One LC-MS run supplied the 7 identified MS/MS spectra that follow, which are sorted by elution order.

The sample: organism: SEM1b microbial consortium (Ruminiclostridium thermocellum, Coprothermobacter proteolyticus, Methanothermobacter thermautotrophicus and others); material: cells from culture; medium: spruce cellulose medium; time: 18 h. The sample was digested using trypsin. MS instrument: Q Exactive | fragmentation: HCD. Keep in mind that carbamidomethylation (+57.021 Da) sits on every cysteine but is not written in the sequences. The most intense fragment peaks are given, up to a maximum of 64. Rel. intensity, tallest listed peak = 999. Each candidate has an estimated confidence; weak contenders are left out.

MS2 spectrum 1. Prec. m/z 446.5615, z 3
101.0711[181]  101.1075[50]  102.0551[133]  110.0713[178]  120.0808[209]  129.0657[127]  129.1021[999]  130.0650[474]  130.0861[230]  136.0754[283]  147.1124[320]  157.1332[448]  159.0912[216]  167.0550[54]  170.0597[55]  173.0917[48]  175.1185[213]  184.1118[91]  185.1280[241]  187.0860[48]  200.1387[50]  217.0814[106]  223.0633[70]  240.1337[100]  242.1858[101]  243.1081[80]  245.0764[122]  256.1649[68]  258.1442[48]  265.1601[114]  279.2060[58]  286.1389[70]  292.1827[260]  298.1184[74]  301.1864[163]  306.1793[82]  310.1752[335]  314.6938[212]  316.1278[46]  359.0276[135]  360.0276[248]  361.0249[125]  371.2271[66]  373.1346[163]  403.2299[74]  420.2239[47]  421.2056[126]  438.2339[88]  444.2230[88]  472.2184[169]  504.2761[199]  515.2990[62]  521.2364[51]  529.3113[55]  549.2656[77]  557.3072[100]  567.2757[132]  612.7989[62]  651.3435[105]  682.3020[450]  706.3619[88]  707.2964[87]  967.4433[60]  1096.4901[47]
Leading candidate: IKEWVDEQYK (confidence 0.99)
Calculated mass: 1336.6663 Da
Backbone bonds with an ion: 9 of 9
Protein: Pyruvate carboxyltransferase (Cthe_3157, A3DK73)
Protein's organism: Acetivibrio thermocellus
Peak identities: 101.0711 (imm(Q)), 101.1075 (imm(K)), 102.0551 (imm(E)), 129.1021 (y1-H2O+), 130.0861 (y1-NH3+), 136.0754 (imm(Y)), 147.1124 (y1+), 159.0912 (imm(W)), 242.1858 (b2+), 310.1752 (y2+), 371.2271 (b3+), 373.1346 (int(DEQ)), 420.2239 (y3-H2O+), 421.2056 (y3-NH3+), 438.2339 (y3+), 444.2230 (int(KEW)), 529.3113 (a4+), 549.2656 (y4-H2O+), 557.3072 (b4+), 567.2757 (y4+), 612.7989 (y9++), 682.3020 (y5+), 967.4433 (y7+), 1096.4901 (y8+)

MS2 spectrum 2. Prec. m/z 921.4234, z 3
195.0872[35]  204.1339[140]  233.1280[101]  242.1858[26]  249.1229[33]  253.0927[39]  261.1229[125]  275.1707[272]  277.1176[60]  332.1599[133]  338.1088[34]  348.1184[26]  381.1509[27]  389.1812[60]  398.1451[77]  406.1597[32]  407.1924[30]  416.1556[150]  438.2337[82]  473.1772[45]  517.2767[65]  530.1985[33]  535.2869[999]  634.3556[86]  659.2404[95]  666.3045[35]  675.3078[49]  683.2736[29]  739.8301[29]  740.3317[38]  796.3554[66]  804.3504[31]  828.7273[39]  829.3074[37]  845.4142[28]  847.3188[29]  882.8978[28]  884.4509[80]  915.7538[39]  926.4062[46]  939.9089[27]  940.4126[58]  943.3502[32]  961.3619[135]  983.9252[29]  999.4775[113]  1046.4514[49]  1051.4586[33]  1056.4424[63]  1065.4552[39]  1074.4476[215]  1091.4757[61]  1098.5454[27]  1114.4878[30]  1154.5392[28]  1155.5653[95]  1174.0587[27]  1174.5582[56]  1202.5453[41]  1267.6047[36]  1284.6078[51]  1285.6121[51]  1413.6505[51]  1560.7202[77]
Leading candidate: YDHGGESTNLKFEEGVDSYVPYAGK (confidence 0.99)
Calculated mass: 2761.2508 Da
Backbone bonds with an ion: 20 of 24
Protein: IMP dehydrogenase (Cthe_0681, A3DD87)
Protein's organism: Acetivibrio thermocellus
Peak identities: 195.0872 (int(HG)), 204.1339 (y2+), 233.1280 (int(PY-CO)), 242.1858 (int(LK)), 249.1229 (int(FE-CO)), 253.0927 (int(DH)), 261.1229 (int(PY)), 275.1707 (y3+), 277.1176 (int(FE)), 332.1599 (int(PYA)), 381.1509 (int(HGGE)), 389.1812 (int(PYAG)), 398.1451 (b3-H2O+), 406.1597 (int(FEE)), 416.1556 (b3+), 438.2337 (y4+), 473.1772 (b4+), 530.1985 (b5+), 535.2869 (y5+), 634.3556 (y6+), 659.2404 (b6+), 666.3045 (b12-H2O++), 675.3078 (b12++), 739.8301 (b13++), 740.3317 (b13++ iso1), 804.3504 (b14++), 828.7273 (y23+++), 829.3074 (b8-H2O+), 847.3188 (b8+), 884.4509 (y8+), 915.7538 (p-NH3+++), 939.9089 (b17++), 940.4126 (b17++ iso1), 943.3502 (b9-H2O+), 961.3619 (b9+), 999.4775 (y9+), 1046.4514 (a10+), 1056.4424 (b10-H2O+), 1074.4476 (b10+), 1098.5454 (y10+), 1114.4878 (b20++), 1155.5653 (y11+), 1174.0587 (y22++), 1174.5582 (y22++ iso1), 1202.5453 (b11+), 1284.6078 (y12+), 1285.6121 (y12+ iso1), 1413.6505 (y13+), 1560.7202 (y14+)

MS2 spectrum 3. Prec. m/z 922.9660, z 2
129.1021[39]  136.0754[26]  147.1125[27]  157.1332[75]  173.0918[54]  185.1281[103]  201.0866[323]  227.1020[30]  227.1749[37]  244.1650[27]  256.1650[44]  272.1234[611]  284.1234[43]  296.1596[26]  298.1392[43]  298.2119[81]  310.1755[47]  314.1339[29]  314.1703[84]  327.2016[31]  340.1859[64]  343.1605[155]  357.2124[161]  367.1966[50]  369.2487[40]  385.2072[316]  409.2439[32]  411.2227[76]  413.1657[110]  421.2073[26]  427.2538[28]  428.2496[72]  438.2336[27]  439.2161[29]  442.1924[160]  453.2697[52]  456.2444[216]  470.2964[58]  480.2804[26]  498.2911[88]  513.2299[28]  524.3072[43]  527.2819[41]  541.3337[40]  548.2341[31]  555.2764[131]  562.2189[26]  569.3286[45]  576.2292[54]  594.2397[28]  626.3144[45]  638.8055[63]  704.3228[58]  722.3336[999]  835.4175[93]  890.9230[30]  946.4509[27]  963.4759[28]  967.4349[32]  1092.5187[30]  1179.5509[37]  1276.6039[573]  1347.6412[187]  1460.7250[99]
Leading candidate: AEAILAPSEQIPGEEYK (confidence 0.99)
Calculated mass: 1843.9204 Da
Backbone bonds with an ion: 13 of 16
Protein: Transcription termination/antitermination protein NusA (nusA, A3DE47)
Protein's organism: Acetivibrio thermocellus
Peak identities: 129.1021 (y1-H2O+), 136.0754 (imm(Y)), 147.1125 (y1+), 157.1332 (int(AI-CO)), 173.0918 (a2+), 185.1281 (int(AI)), 201.0866 (b2+), 227.1749 (int(IL)), 272.1234 (b3+), 284.1234 (int(PGE)), 296.1596 (int(EAI-H2O)), 298.2119 (int(AIL)), 310.1755 (y2+), 314.1339 (int(PSE)), 314.1703 (int(EAI)), 357.2124 (a4+), 367.1966 (b4-H2O+), 369.2487 (int(AILA)), 385.2072 (b4+), 413.1657 (int(PGEE)), 421.2073 (y3-H2O+), 427.2538 (int(EAIL)), 439.2161 (y3+), 442.1924 (int(PSEQ)), 470.2964 (a5+), 480.2804 (b5-H2O+), 498.2911 (b5+), 541.3337 (a6+), 555.2764 (int(PSEQI)), 569.3286 (b6+), 576.2292 (int(PGEEY)), 638.8055 (y11++), 704.3228 (y6-H2O+), 722.3336 (y6+), 835.4175 (y7+), 946.4509 (y8-NH3+), 963.4759 (y8+), 1092.5187 (y9+), 1179.5509 (y10+), 1276.6039 (y11+), 1347.6412 (y12+), 1460.7250 (y13+)

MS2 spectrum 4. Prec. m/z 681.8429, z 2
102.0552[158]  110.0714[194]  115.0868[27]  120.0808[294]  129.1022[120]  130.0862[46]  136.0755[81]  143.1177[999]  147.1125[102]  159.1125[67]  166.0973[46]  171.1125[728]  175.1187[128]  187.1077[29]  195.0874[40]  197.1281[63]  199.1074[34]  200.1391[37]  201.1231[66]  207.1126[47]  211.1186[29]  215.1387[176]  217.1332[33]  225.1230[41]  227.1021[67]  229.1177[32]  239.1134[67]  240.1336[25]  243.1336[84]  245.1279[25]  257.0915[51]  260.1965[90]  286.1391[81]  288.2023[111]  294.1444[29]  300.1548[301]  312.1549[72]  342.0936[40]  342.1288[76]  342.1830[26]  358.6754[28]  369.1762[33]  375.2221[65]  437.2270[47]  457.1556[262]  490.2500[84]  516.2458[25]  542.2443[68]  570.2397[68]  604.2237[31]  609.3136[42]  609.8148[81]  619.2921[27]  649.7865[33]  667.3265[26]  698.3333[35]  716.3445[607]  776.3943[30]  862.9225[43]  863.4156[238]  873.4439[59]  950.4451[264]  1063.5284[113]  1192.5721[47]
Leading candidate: GIELSFPEDDLK (confidence 0.99)
Calculated mass: 1361.6715 Da
Backbone bonds with an ion: 10 of 11
Protein: Beta-glucosidase A (bglA, P26208)
Protein's organism: Acetivibrio thermocellus
Peak identities: 102.0552 (imm(E)), 120.0808 (imm(F)), 129.1022 (y1-H2O+), 130.0862 (y1-NH3+), 143.1177 (a2+), 147.1125 (y1+), 171.1125 (b2+), 199.1074 (int(PE-CO)), 201.1231 (int(LS)), 215.1387 (int(IE-CO)), 217.1332 (int(FP-CO)), 225.1230 (int(IE-H2O)), 227.1021 (int(PE)), 229.1177 (int(DL)), 243.1336 (int(IE)), 245.1279 (int(FP)), 260.1965 (y2+), 300.1548 (b3+), 342.1288 (int(PED)), 358.6754 (y6++), 375.2221 (y3+), 457.1556 (int(PEDD)), 490.2500 (y4+), 570.2397 (int(PEDDL)), 619.2921 (y5+), 698.3333 (y6-H2O+), 716.3445 (y6+), 863.4156 (y7+), 950.4451 (y8+), 1063.5284 (y9+), 1192.5721 (y10+)

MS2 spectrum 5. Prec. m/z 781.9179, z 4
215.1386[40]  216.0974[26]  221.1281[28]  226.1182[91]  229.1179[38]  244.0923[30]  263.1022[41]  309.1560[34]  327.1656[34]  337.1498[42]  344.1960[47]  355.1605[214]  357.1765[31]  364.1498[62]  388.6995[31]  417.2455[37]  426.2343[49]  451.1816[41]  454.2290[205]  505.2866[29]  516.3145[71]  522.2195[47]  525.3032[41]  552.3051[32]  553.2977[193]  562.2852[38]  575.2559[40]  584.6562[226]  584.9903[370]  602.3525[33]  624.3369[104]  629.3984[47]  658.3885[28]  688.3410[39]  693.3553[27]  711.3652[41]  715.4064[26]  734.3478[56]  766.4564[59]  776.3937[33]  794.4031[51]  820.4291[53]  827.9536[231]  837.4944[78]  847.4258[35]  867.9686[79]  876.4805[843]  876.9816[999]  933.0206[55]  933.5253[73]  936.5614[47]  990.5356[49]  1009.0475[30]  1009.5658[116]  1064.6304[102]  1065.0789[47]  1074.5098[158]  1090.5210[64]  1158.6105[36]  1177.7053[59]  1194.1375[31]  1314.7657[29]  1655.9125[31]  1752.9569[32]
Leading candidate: SVPGAEVVASTFDLPPENHIQVAHIVLER (confidence 0.85); else other (confidence 0.15)
Calculated mass: 3123.6353 Da
Backbone bonds with an ion: 13 of 28
Protein: Transcription termination factor Rho (rho, B5Y8S3)
Protein's organism: Coprothermobacter proteolyticus
Peak identities: 226.1182 (int(PGA)), 355.1605 (int(PGAE)), 357.1765 (int(GAEV)), 364.1498 (int(TFD)), 417.2455 (y3+), 451.1816 (int(STFD)), 454.2290 (int(PGAEV)), 516.3145 (y4+), 552.3051 (y14+++), 553.2977 (int(PGAEVV)), 575.2559 (int(PPENH)), 584.6562 (y15+++), 584.9903 (y15+++ iso1), 629.3984 (y5+), 688.3410 (int(PPENHI)), 766.4564 (y6+), 827.9536 (y14++), 837.4944 (y7+), 867.9686 (y15-NH3++), 876.4805 (y15++), 876.9816 (y15++ iso1), 933.0206 (y16++), 933.5253 (y16++ iso1), 936.5614 (y8+), 990.5356 (y17++), 1064.6304 (y9+), 1177.7053 (y10+), 1314.7657 (y11+)

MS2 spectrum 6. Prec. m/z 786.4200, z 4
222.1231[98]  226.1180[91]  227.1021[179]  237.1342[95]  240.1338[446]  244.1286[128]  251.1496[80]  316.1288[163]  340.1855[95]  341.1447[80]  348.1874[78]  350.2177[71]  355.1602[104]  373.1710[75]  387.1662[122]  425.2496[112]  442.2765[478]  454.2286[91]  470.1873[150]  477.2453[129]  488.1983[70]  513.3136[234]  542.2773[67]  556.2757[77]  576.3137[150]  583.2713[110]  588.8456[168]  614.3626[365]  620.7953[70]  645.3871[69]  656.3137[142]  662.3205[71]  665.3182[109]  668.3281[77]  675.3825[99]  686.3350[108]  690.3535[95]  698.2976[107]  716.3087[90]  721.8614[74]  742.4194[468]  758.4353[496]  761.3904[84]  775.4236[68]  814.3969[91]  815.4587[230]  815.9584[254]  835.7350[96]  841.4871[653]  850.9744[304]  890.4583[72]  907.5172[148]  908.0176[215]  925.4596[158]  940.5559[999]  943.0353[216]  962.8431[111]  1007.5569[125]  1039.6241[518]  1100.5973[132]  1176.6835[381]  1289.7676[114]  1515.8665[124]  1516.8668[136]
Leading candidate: EKDDIDKVWEALANPELHVVVQTAPAVR (confidence 0.99)
Calculated mass: 3141.6459 Da
Backbone bonds with an ion: 19 of 27
Protein: Hydrogenase, Fe-only (Cthe_0342, A3DCA1)
Protein's organism: Acetivibrio thermocellus
Peak identities: 227.1021 (int(PE)), 237.1342 (int(HV)), 240.1338 (b2-H2O+), 244.1286 (int(KD)), 251.1496 (int(LH)), 316.1288 (int(WE)), 340.1855 (int(PEL)), 341.1447 (int(NPE)), 350.2177 (int(LHV)), 355.1602 (b3-H2O+), 373.1710 (b3+), 387.1662 (int(WEA)), 425.2496 (y4-NH3+), 442.2765 (y4+), 454.2286 (int(NPEL)), 470.1873 (b4-H2O+), 477.2453 (int(PELH)), 488.1983 (b4+), 513.3136 (y5+), 556.2757 (b9-H2O++), 576.3137 (int(PELHV)), 583.2713 (b5-H2O+), 588.8456 (y11++), 614.3626 (y6+), 620.7953 (b10-H2O++), 645.3871 (y12++), 656.3137 (b11-H2O++), 665.3182 (b11++), 675.3825 (int(PELHVV)), 698.2976 (b6-H2O+), 716.3087 (b6+), 721.8614 (b12++), 742.4194 (y7+), 758.4353 (y14++), 814.3969 (b14++), 815.4587 (y15++), 815.9584 (y15++ iso1), 841.4871 (y8+), 850.9744 (y16++), 907.5172 (y17++), 908.0176 (y17++ iso1), 925.4596 (b8-H2O+), 940.5559 (y9+), 943.0353 (y18++), 1007.5569 (y19++), 1039.6241 (y10+), 1100.5973 (y20++), 1176.6835 (y11+), 1289.7676 (y12+), 1515.8665 (y14+), 1516.8668 (y14+ iso1)

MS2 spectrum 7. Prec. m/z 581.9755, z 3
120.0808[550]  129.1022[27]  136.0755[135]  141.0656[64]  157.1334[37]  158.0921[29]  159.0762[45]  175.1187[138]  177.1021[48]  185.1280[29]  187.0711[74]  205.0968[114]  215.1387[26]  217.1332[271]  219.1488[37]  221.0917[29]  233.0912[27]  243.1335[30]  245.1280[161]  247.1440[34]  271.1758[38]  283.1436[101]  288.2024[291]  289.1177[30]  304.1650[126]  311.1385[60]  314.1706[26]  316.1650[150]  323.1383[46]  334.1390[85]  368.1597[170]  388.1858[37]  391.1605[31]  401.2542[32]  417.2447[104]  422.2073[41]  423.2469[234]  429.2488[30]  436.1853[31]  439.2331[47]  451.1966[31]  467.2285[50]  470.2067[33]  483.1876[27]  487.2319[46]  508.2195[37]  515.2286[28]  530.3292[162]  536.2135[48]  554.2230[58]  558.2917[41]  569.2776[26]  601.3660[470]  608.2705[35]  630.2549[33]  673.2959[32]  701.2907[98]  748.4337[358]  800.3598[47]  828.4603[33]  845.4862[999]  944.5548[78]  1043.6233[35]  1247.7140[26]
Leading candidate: ADFYGFVVPFAIELR (confidence 0.99)
Calculated mass: 1742.9032 Da
Backbone bonds with an ion: 14 of 14
Protein: Pyruvate carboxyltransferase (Cthe_3157, A3DK73)
Protein's organism: Acetivibrio thermocellus
Peak identities: 120.0808 (imm(F)), 136.0755 (imm(Y)), 157.1334 (int(AI-CO)), 158.0921 (y1-NH3+), 159.0762 (a2+), 175.1187 (y1+), 177.1021 (int(GF-CO)), 185.1280 (int(AI)), 187.0711 (b2+), 205.0968 (int(GF)), 215.1387 (int(IE-CO)), 217.1332 (int(PF-CO)), 219.1488 (int(FV-CO)), 221.0917 (int(YG)), 243.1335 (int(IE)), 245.1280 (int(PF)), 247.1440 (int(FV)), 271.1758 (y2-NH3+), 283.1436 (int(FY-CO)), 288.2024 (y2+), 304.1650 (int(GFV)), 311.1385 (int(FY)), 314.1706 (int(AIE)), 316.1650 (int(PFA)), 334.1390 (b3+), 368.1597 (int(FYG)), 417.2447 (y3+), 423.2469 (y7++), 429.2488 (int(PFAI)), 467.2285 (int(YGFV)), 483.1876 (int(DFYG)), 515.2286 (int(FYGF)), 530.3292 (y4+), 536.2135 (b5-H2O+), 554.2230 (b5+), 558.2917 (y14+++), 601.3660 (y5+), 673.2959 (a6+), 701.2907 (b6+), 748.4337 (y6+), 800.3598 (b7+), 828.4603 (y7-NH3+), 845.4862 (y7+), 944.5548 (y8+), 1043.6233 (y9+), 1247.7140 (y11+)